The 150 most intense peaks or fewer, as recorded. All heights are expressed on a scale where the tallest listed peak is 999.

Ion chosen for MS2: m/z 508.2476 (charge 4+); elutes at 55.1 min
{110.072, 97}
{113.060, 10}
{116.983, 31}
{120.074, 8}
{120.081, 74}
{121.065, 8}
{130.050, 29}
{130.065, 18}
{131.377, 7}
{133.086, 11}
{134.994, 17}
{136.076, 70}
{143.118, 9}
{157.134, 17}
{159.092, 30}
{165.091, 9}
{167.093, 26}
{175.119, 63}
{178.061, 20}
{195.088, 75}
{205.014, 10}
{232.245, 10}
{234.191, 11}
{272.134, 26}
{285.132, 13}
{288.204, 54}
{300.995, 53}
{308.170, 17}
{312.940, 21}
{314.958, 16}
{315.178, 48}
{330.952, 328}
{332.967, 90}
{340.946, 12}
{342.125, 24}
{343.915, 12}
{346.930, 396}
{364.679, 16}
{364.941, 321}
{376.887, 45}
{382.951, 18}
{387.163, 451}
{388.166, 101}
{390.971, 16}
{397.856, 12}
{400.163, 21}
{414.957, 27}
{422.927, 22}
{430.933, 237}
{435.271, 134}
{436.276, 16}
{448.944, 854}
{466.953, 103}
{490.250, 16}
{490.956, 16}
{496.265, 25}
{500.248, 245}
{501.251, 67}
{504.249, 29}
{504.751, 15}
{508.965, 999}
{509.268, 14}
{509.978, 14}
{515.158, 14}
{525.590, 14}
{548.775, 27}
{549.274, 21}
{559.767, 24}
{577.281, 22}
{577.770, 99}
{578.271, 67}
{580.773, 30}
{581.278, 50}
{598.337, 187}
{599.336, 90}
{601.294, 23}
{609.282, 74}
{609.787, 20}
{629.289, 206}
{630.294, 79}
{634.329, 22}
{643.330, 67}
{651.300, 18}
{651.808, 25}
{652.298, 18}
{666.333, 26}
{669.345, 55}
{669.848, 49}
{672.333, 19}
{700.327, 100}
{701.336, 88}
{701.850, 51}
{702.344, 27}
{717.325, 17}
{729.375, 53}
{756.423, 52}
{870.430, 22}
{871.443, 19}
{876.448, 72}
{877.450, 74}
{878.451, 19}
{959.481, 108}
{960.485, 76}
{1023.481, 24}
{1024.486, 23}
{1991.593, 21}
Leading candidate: RDDLEALGHM[+15.9949]FMYFLR
Match confidence: 0.99
Elemental formula: C91H136N24O25S2
Calculated mass: 2028.9550 Da
Cleavages seen: 14 of 15
Observed mass: 2028.961 Da
Explained peaks:
y1 +R	175.119
y2 +L	288.204
y3 +F	435.271
y4 +Y	598.337
y5 +M	729.375
y6 +F	876.448
y7 +M[+15.9949]	1023.481
y8++ +H	580.773
y9++ +G	609.282
b2 +RD	272.134
b3 +D	387.163
b4 +L	500.248
b5 +E	629.289
b6 +A	700.327
b8 +LG	870.430
b9++ +H	504.249
b10++ +M[+15.9949]	577.770
b11++ +F	651.300
y7-CH4SO	959.481
y8-CH4SO++	548.775
y9-CH4SO++	577.281
a5	601.294
a6	672.333
int. LGH	308.170
int. GHM[+15.9949]	342.125
immonium H	110.072
immonium F	120.081
immonium Y	136.076
b3 13C	388.166
y3 13C	436.276
b4 13C	501.251
b9++ 13C	504.751
y8-CH4SO++ 13C	549.274
b10++ 13C	578.271
y4 13C	599.336
y9++ 13C	609.787
b5 13C	630.294
b11++ 13C	651.808
b6 13C	701.336
b6 13C2	702.344
y6 13C	877.450
y6 13C2	878.451
y7-CH4SO 13C	960.485
y7 13C	1024.486

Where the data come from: The analysed material came from Homo sapiens. The enzyme used for digestion was trypsin. The method of fragmentation was HCD.